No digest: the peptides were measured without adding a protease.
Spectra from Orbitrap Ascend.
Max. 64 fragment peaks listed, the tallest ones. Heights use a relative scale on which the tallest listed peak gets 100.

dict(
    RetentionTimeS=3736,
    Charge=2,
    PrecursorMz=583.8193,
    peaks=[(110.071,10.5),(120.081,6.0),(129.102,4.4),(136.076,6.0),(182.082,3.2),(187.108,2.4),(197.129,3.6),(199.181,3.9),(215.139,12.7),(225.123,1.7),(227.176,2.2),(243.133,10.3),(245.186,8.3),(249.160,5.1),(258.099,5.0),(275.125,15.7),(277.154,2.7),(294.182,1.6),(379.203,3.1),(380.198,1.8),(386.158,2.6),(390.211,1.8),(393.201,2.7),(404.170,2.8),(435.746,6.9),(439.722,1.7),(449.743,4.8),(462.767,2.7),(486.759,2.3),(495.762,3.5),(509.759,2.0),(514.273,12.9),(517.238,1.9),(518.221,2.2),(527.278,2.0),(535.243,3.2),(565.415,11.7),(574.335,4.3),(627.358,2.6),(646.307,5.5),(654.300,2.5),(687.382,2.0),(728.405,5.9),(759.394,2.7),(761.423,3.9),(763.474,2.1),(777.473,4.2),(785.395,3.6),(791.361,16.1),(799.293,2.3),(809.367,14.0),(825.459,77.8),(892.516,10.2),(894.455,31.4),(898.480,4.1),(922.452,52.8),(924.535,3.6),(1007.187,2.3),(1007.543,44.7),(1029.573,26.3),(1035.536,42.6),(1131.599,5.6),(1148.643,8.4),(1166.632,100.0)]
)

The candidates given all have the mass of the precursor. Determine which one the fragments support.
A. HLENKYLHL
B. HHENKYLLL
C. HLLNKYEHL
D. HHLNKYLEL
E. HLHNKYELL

Answer B: HHENKYLLL. b and y ion matches: 7 for A, 10 for B, 4 for C, 4 for D and 4 for E.

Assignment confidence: near certain
Identified fragments: 245.186 y2 | 763.474 y6 | 892.516 y7 | 1029.573 y8 | 275.125 b2 | 404.170 b3 | 646.307 b5 | 809.367 b6 | 922.452 b7 | 1035.536 b8 | 227.176 y2-H2O | 386.158 b3-H2O | 791.361 b6-H2O | 509.759 b8-NH3++ | 894.455 a7 | 1007.543 a8 | 1166.632 precursor | 110.071 immonium H | 136.076 immonium Y